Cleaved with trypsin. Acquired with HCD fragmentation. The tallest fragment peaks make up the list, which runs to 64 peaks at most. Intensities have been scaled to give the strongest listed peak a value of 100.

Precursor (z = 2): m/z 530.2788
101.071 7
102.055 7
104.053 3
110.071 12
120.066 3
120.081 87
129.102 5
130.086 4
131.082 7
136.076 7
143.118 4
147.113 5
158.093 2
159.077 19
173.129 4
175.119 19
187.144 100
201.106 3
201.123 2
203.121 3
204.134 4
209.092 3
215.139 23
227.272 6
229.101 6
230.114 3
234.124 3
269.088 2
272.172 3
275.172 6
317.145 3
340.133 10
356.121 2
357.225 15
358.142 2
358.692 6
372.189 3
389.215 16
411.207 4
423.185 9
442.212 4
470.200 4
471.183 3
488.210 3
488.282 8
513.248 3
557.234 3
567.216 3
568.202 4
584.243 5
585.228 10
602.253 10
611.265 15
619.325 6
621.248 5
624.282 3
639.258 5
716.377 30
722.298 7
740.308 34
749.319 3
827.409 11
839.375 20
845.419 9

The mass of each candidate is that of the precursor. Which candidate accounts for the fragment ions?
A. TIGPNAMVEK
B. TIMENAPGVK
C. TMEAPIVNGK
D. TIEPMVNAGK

TIEPMVNAGK, option D.

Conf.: firm
Peak annotations: immonium E (102.055), immonium M (104.053), y_1-H2O (129.102), y_1-NH3 (130.086), y_1 (147.113), a_2 (187.144), y_2 (204.134), b_2 (215.139), y_3 (275.172), int EPM-H2O (340.133), int EPM (358.142), y_7²⁺ (358.692), y_4-NH3 (372.189), y_4 (389.215), int PMVN (442.212), y_5 (488.282), int PMVNA (513.248), y_6 (619.325), y_7 (716.377), y_8-H2O (827.409), y_8 (845.419)